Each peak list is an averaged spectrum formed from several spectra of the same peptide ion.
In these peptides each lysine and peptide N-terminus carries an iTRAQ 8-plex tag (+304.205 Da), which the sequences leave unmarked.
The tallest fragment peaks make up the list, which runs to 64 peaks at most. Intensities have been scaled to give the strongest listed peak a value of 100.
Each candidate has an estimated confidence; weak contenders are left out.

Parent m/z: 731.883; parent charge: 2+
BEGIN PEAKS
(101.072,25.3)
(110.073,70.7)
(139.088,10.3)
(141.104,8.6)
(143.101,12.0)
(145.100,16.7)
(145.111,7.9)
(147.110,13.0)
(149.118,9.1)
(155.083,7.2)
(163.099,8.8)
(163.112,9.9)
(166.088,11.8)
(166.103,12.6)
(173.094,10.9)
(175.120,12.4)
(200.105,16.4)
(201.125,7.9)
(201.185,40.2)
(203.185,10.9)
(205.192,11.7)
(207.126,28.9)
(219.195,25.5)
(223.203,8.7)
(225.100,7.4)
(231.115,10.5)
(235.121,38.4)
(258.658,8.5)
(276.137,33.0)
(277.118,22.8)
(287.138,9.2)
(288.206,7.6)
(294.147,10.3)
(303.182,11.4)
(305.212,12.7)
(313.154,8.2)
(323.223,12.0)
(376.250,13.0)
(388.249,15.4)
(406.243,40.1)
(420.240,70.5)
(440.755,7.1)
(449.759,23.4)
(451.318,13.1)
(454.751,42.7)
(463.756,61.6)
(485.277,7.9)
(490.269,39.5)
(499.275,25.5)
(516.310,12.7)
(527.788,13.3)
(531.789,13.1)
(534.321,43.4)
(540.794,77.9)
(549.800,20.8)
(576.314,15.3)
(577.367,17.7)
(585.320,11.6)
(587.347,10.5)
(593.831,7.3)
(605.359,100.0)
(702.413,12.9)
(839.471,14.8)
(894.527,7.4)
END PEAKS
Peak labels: 166.088 -> y1, 294.147 -> y2, 534.321 -> b2, 605.359 -> b3, 702.413 -> b4, 839.471 -> b5, 420.240 -> b5++, 463.756 -> b6++, 499.275 -> b7++, 549.800 -> b8++, 585.320 -> b9++, 276.137 -> y2-H2O, 277.118 -> y2-NH3, 516.310 -> b2-H2O, 587.347 -> b3-H2O, 454.751 -> b6-H2O++, 490.269 -> b7-H2O++, 540.794 -> b8-H2O++, 576.314 -> b9-H2O++, 577.367 -> a3, 145.100 -> internal AT-CO, 155.083 -> internal AT-H2O, 173.094 -> internal AT, 200.105 -> internal QA, 207.126 -> internal PH-CO, 225.100 -> internal HS, 235.121 -> internal PH, 101.072 -> imm. Q, 110.073 -> imm. H, 305.212 -> whole tag
Possible sequences:
1) TQAPHSATAQF - 0.99
Mods: only the fixed ones
Chemical formula: C57[13C]7H99N18[15N]O20
Monoisotopic mass: 1461.7519 Da
Backbone bonds with an ion: 9 of 10
From protein: Peptidyl-prolyl cis-trans isomerase B (ppiB, P23869)
Taxon: Escherichia coli
Order taken from the database: T1-Q2

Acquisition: Origin (species): Escherichia coli. Method used for fragmentation: HCD.